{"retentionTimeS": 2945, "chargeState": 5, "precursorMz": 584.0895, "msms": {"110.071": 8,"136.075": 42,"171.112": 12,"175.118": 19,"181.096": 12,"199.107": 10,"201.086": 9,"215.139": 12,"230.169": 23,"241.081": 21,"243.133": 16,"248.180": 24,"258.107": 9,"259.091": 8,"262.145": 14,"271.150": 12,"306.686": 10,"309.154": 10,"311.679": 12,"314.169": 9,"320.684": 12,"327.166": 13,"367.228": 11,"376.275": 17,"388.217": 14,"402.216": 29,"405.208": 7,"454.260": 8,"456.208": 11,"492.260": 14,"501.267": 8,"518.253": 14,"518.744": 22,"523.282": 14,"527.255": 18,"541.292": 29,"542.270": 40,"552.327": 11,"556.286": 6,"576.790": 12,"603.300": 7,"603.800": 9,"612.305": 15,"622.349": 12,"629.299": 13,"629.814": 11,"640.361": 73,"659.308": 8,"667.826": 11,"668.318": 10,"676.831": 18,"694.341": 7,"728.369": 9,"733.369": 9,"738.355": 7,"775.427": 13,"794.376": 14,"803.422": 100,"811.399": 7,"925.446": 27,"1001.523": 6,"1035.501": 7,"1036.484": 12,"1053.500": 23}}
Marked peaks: 110.071: H immonium, 136.075: Y immonium, 171.112: internal AV, 175.118: y1, 181.096: internal PT-H2O, 199.107: internal PT, 201.086: internal EA, 215.139: internal EL-CO, 230.169: intact tag, 241.081: internal EE-H2O, 243.133: internal EL, 258.107: internal QE, 259.091: internal EE, 262.145: b3-H2O++, 271.150: b3++, 309.154: internal PTQ-H2O, 311.679: b4-H2O++, 314.169: internal LEA, 320.684: b4++, 327.166: internal PTQ, 367.228: b1, 402.216: b5++, 405.208: y3, 454.260: b2, 456.208: internal PTQE, 492.260: b7-H2O++, 501.267: b7++, 523.282: b3-H2O, 541.292: b3, 542.270: y4, 556.286: b8-H2O++, 622.349: b4-H2O, 629.299: y5, 629.814: b9++, 640.361: b4, 694.341: b10++, 728.369: y6, 775.427: a5, 803.422: b5, 811.399: y7-CH4SO, 925.446: y8-CH4SO, 1001.523: b7, 1053.500: y9-CH4SO
Best hit: [+229.1629]-HSSVYPTQEELEAVQNM[+15.9949]VSHTER, probability 90%
Formula: C120[13C]4H195N34[15N]O44S
Monoisotopic mass: 2915.3922 Da
Precursor mass error: +6.5 ppm
Share of listed intensity explained: 74%
Cleavages seen: 13 of 22
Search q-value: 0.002
Measured neutral mass: 2915.411 Da

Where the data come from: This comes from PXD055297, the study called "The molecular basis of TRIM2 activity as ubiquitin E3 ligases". Species in the dataset: Homo sapiens and Mus musculus. Recorded for this sample: method: TMT isobaric labelling, high pH reversed-phase fractionation, nanoLC-MS/MS DDA; fraction: fraction 7. The digest was prepared with trypsin. Fragmentation was done with HCD.